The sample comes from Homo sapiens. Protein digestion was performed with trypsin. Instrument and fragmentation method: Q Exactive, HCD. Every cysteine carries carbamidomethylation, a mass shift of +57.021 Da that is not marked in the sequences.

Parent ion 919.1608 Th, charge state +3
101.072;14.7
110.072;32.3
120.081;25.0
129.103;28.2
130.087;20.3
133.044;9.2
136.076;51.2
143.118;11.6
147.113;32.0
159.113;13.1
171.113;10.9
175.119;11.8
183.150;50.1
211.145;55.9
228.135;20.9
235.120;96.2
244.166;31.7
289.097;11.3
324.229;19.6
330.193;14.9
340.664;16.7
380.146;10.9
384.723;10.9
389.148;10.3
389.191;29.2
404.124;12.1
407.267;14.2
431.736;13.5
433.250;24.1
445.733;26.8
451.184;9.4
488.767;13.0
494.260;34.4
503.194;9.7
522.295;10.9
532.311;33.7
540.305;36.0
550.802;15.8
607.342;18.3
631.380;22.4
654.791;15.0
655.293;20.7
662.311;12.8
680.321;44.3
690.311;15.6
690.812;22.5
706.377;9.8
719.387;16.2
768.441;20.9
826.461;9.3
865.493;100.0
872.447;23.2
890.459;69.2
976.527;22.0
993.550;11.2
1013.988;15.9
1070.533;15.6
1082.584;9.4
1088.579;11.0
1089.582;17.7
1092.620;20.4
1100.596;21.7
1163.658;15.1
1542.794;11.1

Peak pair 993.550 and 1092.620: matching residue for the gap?
A residue mass of 99.068, that of valine (V), matches the observed gap of 99.070.

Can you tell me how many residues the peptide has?
The peptide is 26 residues long.

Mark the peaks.
147.113,y(1)+ +K
159.113,y(3)++ +AV
532.311,y(6)+ +GTG
631.380,y(7)+ +V
768.441,y(8)+ +H
384.723,y(8)++
865.493,y(9)+ +P
433.250,y(9)++
993.550,y(10)+ +Q
1092.620,y(11)+ +V
1163.658,y(12)+ +A
1542.794,y(15)+ +TDY
235.120,b(2)+ +HP
680.321,b(6)+
340.664,b(6)++
389.191,b(7)++ +P
890.459,b(8)+ +L
445.733,b(8)++
494.260,b(9)++ +P
1100.596,b(10)+ +L
550.802,b(10)++
607.342,b(11)++ +I
129.103,y(1)-H2O+
130.087,y(1)-NH3+
976.527,y(10)-NH3+
488.767,y(10)-NH3++
330.193,b(3)-H2O+
662.311,b(6)-H2O+
826.461,b(8)-CH4SO+
872.447,b(8)-H2O+
1082.584,b(10)-H2O+
706.377,b(13)-H2O++
143.118,int. AV-CO
171.113,int. AV
183.150,int. PL-CO
211.145,int. PL
228.135,int. VQ
324.229,int. LPL
380.146,int. TDY
451.184,int. TDYA
540.305,int. PLITD
101.072,imm. Q
110.072,imm. H
136.076,imm. Y

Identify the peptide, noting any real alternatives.
HPLM[Oxidation]GQPLPLITDYAVQPHVGTGAVK
Certainty: 0.99

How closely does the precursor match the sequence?
With a calculated m/z of 919.1582, the error comes to +2.9 ppm.